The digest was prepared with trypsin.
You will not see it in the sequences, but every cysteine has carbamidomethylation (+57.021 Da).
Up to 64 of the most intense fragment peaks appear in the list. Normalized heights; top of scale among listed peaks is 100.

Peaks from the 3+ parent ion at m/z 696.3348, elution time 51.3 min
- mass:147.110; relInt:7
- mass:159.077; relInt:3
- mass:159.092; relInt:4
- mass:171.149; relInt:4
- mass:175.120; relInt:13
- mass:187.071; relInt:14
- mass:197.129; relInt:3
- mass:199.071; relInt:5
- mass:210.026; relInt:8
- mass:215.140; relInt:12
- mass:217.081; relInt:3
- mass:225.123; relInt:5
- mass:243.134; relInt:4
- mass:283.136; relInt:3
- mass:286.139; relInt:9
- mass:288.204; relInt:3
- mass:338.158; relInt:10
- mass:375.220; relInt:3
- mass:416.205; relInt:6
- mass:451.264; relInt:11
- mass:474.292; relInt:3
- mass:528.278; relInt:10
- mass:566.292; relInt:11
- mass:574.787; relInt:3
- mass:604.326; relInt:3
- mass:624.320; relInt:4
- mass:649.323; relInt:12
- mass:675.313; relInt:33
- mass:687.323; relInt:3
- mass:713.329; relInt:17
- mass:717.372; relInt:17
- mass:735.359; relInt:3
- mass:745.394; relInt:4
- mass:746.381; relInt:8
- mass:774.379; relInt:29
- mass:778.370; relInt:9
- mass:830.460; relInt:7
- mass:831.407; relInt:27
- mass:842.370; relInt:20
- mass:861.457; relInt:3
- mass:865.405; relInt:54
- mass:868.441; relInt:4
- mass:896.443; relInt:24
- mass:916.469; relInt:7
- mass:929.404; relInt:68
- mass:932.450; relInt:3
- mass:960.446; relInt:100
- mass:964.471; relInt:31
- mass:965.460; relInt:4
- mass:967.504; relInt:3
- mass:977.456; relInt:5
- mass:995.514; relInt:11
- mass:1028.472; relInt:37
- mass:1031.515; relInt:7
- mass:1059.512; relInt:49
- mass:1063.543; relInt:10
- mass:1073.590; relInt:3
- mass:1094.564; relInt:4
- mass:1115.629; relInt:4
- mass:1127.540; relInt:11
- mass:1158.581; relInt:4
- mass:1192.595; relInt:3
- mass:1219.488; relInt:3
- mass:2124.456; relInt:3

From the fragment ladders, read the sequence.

Precursor record: m/z 696.3348 | charge 3+ | neutral mass 2085.983 Da.

The y series is read from the C-terminus and starts from water plus a proton (19.018):
y1 175.120: +156.102 = R
y2 288.204: +113.084 = L/I
y3 451.264: +163.060 = Y
y4 566.292: +115.028 = D
y5 713.329: +147.037 = M(+15.99)
y6 842.370: +129.041 = E
y7 929.404: +87.034 = S
y8 1028.472: +99.068 = V
y9 1127.540: +99.068 = V
Gap between the last y ion and the whole peptide (MH+): 959.45 = a gap, left open

The b series is read from the N-terminus and starts from a proton (1.007):
b? 528.278: +527.271 = a gap, left open
b? 675.313: +147.035 = M(+15.99)
b? 774.379: +99.066 = V
b? 831.407: +57.028 = G
b? 960.446: +129.039 = E
b? 1059.512: +99.066 = V
b? 1158.581: +99.069 = V

Putting the steps together: [527.271]M(+15.99)VGEVVSEM(+15.99)DYLR. This is not a full sequence. Any L could be I.

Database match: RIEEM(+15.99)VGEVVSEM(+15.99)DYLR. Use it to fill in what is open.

The gap of 527.271 is RIEE, calculated 527.270.
The whole peptide comes to 2085.971 Da, against 2085.983 measured.

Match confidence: high, 99%
Peak assignments: 159.077 = int. GE-CO | 175.120 = y1 | 187.071 = int. GE | 199.071 = int. SE-H2O | 215.140 = int. IE-CO | 217.081 = int. SE | 225.123 = int. IE-H2O | 243.134 = int. IE | 286.139 = int. VGE | 288.204 = y2 | 338.158 = b5++ | 416.205 = b7++ | 451.264 = y3 | 528.278 = b4 | 566.292 = y4 | 675.313 = b5 | 713.329 = y5 | 774.379 = b6 | 778.370 = y6-CH4SO | 831.407 = b7 | 842.370 = y6 | 865.405 = y7-CH4SO | 896.443 = b8-CH4SO | 929.404 = y7 | 932.450 = a8 | 960.446 = b8 | 964.471 = y8-CH4SO | 995.514 = b9-CH4SO | 1028.472 = y8 | 1031.515 = a9 | 1059.512 = b9 | 1063.543 = y9-CH4SO | 1127.540 = y9 | 1158.581 = b10